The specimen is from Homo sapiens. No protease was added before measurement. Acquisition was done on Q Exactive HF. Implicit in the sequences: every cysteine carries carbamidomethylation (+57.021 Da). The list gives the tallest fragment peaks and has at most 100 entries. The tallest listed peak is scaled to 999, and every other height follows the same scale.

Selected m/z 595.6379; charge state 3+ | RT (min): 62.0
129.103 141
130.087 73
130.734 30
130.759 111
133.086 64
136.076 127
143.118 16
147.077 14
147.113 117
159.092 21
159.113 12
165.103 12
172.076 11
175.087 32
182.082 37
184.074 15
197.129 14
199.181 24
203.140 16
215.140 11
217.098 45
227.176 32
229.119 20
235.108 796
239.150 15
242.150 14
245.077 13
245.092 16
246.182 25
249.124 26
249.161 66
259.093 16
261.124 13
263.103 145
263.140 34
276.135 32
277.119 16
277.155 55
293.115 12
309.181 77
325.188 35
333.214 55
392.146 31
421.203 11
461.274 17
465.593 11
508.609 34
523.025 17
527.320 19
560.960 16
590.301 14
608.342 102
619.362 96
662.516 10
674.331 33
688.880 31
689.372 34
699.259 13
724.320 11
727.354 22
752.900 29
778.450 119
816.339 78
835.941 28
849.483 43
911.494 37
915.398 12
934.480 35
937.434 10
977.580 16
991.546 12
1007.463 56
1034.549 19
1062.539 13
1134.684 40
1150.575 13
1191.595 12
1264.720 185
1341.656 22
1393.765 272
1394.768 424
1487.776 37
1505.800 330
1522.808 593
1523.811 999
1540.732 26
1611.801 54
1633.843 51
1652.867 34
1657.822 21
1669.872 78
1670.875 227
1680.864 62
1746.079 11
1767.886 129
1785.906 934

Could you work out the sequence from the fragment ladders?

Neutral mass 1783.892 Da (precursor m/z 595.6379, 3+).

y series from the C-terminal end, starting value H2O + H+ (19.018):
y1 147.113: +128.095 = K
y2 246.182: +99.069 = V
y3 333.214: +87.032 = S
y4 461.274: +128.060 = Q
y5 608.342: +147.068 = F
y7 778.450: +170.108 = a gap consistent with A + V, or G + L/I
y8 849.483: +71.033 = A
y9 977.580: +128.097 = K
y11 1264.720: +287.140 = a gap consistent with M + R, or T + W
y12 1393.765: +129.045 = E
y13 1522.808: +129.043 = E
y14 1669.872: +147.064 = F
From the final y ion to the full peptide (MH+): 115.03 = D

b ions: N-terminus first, starting mass one proton (1.007):
b2 263.103: +262.096 = a gap consistent with D + F, or M + M
b3 392.146: +129.043 = E
b? 1007.463: +615.317 = a gap of unknown composition

The steps fix DFEE[gap 287.140]KA[gap 170.108]FQSVK, where a mass stands for residues that they leave open.

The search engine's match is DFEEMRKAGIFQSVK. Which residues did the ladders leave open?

- MR: calculated 287.142, observed 287.140
- GI: calculated 170.106, observed 170.108
The peptide's calculated mass is 1783.893 Da.

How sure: 99%
Peak labels: y13+ isotope (1523.811) | a2+ (235.108) | y13+ (1522.808) | y12+ isotope (1394.768) | y12+ (1393.765) | y11+ (1264.720) | b2+ (263.103) | y1-H2O+ (129.103) | y7+ (778.450) | y1+ (147.113) | y5+ (608.342) | y14+ (1669.872) | y1-NH3+ (130.087) | b8+ (1007.463) | y3+ (333.214) | y8+ (849.483) | b3+ (392.146) | y13-H2O++ (752.900) | y2+ (246.182) | y4+ (461.274) | b2-H2O+ (245.092) | y9+ (977.580) | int(AGI) (242.150)